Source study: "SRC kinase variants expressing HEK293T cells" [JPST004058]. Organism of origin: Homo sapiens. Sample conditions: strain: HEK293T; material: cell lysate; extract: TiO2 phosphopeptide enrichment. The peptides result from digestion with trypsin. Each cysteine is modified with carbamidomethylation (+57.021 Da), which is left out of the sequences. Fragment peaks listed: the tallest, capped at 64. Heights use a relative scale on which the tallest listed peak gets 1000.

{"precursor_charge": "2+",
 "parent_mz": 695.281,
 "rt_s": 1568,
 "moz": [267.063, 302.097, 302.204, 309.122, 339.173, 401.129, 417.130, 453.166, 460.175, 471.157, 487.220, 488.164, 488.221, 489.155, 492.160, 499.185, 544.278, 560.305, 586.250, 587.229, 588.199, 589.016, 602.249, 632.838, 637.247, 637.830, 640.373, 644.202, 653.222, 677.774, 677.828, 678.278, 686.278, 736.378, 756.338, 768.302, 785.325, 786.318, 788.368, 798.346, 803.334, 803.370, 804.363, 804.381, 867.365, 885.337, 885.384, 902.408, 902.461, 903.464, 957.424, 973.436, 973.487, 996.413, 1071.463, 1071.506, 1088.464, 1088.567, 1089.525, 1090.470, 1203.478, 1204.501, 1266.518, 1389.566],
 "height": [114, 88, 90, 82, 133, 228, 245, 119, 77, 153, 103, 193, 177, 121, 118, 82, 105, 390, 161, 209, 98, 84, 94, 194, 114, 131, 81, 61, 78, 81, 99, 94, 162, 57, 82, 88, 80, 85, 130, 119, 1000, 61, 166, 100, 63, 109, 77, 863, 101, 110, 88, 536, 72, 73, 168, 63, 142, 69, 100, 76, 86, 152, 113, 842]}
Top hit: DADDAVY[Phospho]ELNGK - 99%
Modifications: phosphorylation on Y7; Explained intensity: 43%; Bond coverage: 6 of 11; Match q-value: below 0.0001; Residues whose order the peaks leave open: D1-A2, E8-K12
Fragment annotation: y5 (560.305), y6 (803.334), y7 (902.408), y8 (973.436), y8²⁺ (487.220), y9 (1088.464), y10 (1203.478), y10²⁺ (602.249), b3 (302.097), b4 (417.130), b5 (488.164), b6 (587.229), y6-H2O (785.325), y6-NH3 (786.318), y7-NH3 (885.384), p-H2O²⁺ (686.278)